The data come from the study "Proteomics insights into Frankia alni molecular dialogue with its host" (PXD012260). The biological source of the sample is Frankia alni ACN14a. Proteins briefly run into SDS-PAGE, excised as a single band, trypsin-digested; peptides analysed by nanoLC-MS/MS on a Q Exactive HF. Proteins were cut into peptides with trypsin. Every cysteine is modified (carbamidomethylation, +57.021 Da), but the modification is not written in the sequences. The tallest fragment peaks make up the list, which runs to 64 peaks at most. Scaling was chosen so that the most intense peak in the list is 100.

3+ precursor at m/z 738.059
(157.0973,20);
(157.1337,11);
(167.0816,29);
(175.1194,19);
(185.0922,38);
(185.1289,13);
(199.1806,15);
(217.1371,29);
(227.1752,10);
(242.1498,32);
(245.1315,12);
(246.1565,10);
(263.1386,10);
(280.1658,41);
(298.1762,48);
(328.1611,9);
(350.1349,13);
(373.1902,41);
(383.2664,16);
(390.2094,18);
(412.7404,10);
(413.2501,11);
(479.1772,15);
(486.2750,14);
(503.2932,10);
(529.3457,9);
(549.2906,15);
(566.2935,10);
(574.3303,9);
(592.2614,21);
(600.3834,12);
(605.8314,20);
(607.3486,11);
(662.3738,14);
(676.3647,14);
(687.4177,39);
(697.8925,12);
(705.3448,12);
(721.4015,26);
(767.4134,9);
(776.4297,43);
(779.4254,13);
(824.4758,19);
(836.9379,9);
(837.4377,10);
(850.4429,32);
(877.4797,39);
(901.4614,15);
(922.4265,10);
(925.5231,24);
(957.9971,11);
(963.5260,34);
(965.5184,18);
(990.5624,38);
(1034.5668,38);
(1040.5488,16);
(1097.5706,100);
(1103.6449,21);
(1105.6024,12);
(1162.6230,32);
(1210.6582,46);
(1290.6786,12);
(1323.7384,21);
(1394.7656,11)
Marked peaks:
157.0973  a2
167.0816  b2-H2O
175.1194  y1
185.0922  b2
199.1806  int. LI-CO
227.1752  int. LI
246.1565  y2
280.1658  b3-H2O
298.1762  b3
350.1349  int. DYA
412.7404  y8²⁺
479.1772  int. EDYA
529.3457  y5
549.2906  y11²⁺
600.3834  y6
605.8314  y12²⁺
662.3738  y13²⁺
687.4177  y7
697.8925  y14²⁺
779.4254  y15²⁺
824.4758  y8
836.9379  y16²⁺
837.4377  y16²⁺ iso1
901.4614  y17²⁺
925.5231  y9
957.9971  y18²⁺
1040.5488  y10
1097.5706  y11
1210.6582  y12
1323.7384  y13
1394.7656  y14
Best match: PSLIEDYALIGDTHSAALVAR - 99%
Matched intensity: 51%
Backbone bonds with an ion: 17 of 20
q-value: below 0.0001
Neutral mass: 2211.155 Da
Likely co-fragmented peptide: LAGAGAALEFAIGTGR (2+), giving b2 185.1289, b3 242.1498, y4 390.2094, y5 503.2932, y6 574.3303, y7 721.4015, y8 850.4429, y9 963.5260, y10 1034.5668, y11 1105.6024, y12 1162.6230, y14 1290.6786